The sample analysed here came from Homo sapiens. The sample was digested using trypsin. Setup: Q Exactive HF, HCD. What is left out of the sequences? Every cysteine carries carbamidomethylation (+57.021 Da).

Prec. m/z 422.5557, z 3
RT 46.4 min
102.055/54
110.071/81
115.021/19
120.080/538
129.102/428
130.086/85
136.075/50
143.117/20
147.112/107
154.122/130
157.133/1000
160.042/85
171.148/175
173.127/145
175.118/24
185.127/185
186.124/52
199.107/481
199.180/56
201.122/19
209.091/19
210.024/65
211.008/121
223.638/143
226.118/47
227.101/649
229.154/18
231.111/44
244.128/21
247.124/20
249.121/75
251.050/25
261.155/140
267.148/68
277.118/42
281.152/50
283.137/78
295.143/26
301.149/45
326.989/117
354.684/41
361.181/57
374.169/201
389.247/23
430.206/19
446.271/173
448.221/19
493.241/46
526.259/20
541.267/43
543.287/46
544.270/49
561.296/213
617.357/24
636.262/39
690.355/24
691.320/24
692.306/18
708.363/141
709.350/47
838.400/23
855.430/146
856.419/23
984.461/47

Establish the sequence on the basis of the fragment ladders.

Precursor m/z 422.5557 at 3+ works out to 1264.645 Da neutral mass.

y ladder, starting at 19.018 for water plus a proton, read from the C-terminus:
y1 147.112: +128.094 = K
y2 261.155: +114.043 = N
y3 389.247: +128.092 = K
y4 446.271: +57.024 = G
y5 561.296: +115.025 = a mass that would fit D
y6 708.363: +147.067 = F
y7 855.430: +147.067 = F
y8 984.461: +129.031 = E
From the last y ion to the intact peptide (MH+): 281.19 = a stretch that the mass alone does not identify

So far the sequence reads <gap 281.19>EFF<gap 115.025>GKNK, with masses in place of the unread parts.

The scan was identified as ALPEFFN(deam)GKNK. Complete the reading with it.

The gap of 281.19 is ALP, calculated 281.174.
The gap of 115.025 is N(deam), calculated 115.027.
Calculated mass 1264.645 Da; observed 1264.645 Da.

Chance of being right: 99%
Peak labels:
102.055: E immonium
120.080: F immonium
129.102: y1-H2O+
130.086: y1-NH3+
147.112: y1+
157.133: a2+
185.127: b2+
186.124: int GK
199.107: int PE-CO
209.091: int PE-H2O
223.638: y4++
227.101: int PE
244.128: y2-NH3+
249.121: int EF-CO
261.155: y2+
267.148: int FF-CO
277.118: int EF
281.152: y5++
295.143: int FF
301.149: int N(deam)GK
354.684: y6++
361.181: y9+++
374.169: int PEF
389.247: y3+
446.271: y4+
541.267: y9++
544.270: y5-NH3+
561.296: y5+
636.262: int PEFFN(deam)
708.363: y6+
838.400: y7-NH3+
855.430: y7+
984.461: y8+